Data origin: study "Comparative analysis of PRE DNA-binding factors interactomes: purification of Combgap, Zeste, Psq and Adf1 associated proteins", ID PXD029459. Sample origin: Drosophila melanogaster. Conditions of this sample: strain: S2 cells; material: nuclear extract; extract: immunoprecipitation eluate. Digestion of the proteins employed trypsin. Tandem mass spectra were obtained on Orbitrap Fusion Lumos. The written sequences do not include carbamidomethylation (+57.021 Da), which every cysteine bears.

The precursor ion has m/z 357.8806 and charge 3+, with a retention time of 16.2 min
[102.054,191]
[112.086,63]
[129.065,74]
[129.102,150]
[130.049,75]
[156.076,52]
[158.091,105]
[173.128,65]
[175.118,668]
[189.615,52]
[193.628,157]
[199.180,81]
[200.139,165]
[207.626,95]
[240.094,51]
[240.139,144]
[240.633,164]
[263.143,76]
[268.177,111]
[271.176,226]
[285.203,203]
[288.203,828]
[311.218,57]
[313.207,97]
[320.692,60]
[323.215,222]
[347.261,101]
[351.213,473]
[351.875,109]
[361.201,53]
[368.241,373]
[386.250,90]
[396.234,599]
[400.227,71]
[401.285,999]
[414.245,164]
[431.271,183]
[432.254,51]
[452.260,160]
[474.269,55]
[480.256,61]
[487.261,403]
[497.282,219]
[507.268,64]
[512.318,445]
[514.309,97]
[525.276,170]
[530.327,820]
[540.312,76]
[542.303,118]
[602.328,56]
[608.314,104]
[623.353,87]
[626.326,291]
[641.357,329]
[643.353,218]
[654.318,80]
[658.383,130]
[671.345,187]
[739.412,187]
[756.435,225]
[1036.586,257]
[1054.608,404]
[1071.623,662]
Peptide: RKEQELLR, probability 99%
PTMs: none
Chemical formula: C45H82N16O14
Mass error: +0.3 ppm
Bond coverage: 6 of 7
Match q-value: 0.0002
Protein match: Glucosidase 2 subunit beta (GCS2beta, Q9VJD1)
Protein positions: 180-187
Fragment ions: {"y1+": 175.12, "y2+": 288.20, "y3+": 401.29, "y4+": 530.33, "y5+": 658.38, "b2+": 285.20, "b3+": 414.25, "b3++": 207.63, "b4+": 542.30, "b5+": 671.35, "y1-NH3+": 158.09, "y2-NH3+": 271.18, "y4-H2O+": 512.32, "y5-NH3+": 641.36, "y5-H2O++": 320.69, "b2-NH3+": 268.18, "b3-H2O+": 396.23, "b4-NH3+": 525.28, "b4-NH3++": 263.14, "b5-NH3+": 654.32, "a3+": 386.25, "a4+": 514.31, "a5+": 643.35, "precursor-H2O+++": 351.88, "precursor+": 1071.62, "imm E": 102.05, "imm R-NH3": 112.09}